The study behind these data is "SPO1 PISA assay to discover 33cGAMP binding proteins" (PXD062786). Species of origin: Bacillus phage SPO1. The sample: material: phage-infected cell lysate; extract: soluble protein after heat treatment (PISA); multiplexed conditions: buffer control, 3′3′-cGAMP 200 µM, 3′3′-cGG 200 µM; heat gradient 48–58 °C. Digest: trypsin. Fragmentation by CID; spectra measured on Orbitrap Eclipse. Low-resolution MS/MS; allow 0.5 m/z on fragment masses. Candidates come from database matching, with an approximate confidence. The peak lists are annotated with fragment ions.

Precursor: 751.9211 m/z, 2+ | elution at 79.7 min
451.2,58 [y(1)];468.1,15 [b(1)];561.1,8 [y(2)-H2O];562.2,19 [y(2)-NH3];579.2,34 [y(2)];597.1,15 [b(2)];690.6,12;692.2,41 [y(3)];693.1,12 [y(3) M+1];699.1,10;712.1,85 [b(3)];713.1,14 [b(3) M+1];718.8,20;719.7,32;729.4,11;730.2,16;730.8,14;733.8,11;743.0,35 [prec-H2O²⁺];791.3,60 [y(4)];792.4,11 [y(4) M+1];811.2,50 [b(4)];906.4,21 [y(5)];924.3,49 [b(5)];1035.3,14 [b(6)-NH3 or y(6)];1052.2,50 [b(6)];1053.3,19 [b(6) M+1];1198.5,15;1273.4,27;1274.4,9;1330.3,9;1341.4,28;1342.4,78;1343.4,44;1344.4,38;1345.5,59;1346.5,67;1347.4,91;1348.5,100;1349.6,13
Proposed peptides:
#1 (+304.21)-M(+31.99)EDVLQK(+304.21) | highly likely
Theoretical neutral mass: 1501.8307 Da; Intensity explained: 47%; Bonds covered: 6 of 6; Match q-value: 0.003; Precursor neutral mass: 1501.828 Da; Stretches of unproven order: none